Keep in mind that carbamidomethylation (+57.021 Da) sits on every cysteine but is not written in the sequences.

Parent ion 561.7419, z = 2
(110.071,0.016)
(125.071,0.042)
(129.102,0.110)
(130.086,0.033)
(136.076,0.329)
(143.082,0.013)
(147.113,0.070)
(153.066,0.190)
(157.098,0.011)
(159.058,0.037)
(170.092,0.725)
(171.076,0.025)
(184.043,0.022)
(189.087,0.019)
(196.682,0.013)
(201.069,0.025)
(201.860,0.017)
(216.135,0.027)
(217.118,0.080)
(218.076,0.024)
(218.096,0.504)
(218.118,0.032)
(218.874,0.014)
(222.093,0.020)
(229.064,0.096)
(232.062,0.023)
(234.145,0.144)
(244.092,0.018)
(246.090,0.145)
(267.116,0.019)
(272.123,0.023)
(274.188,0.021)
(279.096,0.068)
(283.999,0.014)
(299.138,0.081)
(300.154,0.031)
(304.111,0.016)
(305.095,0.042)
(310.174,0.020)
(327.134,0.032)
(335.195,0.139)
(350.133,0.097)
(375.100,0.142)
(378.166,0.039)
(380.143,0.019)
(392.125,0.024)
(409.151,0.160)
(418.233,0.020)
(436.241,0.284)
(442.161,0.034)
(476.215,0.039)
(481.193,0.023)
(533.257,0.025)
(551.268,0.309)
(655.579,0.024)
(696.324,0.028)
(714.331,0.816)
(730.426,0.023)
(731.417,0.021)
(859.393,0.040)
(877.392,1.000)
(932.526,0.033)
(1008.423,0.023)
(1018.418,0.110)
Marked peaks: 129.102 [y1-H2O], 130.086 [y1-NH3], 136.076 [imm Y], 147.113 [y1], 171.076 [int TS-H2O], 189.087 [int TS], 216.135 [y2-H2O], 217.118 [y2-NH3], 218.096 [a2], 229.064 [b2-NH3], 234.145 [y2], 246.090 [b2], 279.096 [int YN[Deamidated]], 299.138 [int YY-CO], 327.134 [int YY], 335.195 [y3], 380.143 [int YN[Deamidated]T], 392.125 [b3-NH3], 409.151 [b3], 418.233 [y4-H2O], 436.241 [y4], 442.161 [int YYN[Deamidated]], 481.193 [int YN[Deamidated]TT], 533.257 [y5-H2O], 551.268 [y5], 696.324 [y6-H2O], 714.331 [y6], 877.392 [y7]
Proposed sequence: NMYYN[Deamidated]TTSK - confident
Precursor mass error: -0.6 ppm; Bonds covered: 7 of 8; Precursor neutral mass: 1121.469 Da

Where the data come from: Origin (species): Homo sapiens. Fragmentation was done with HCD.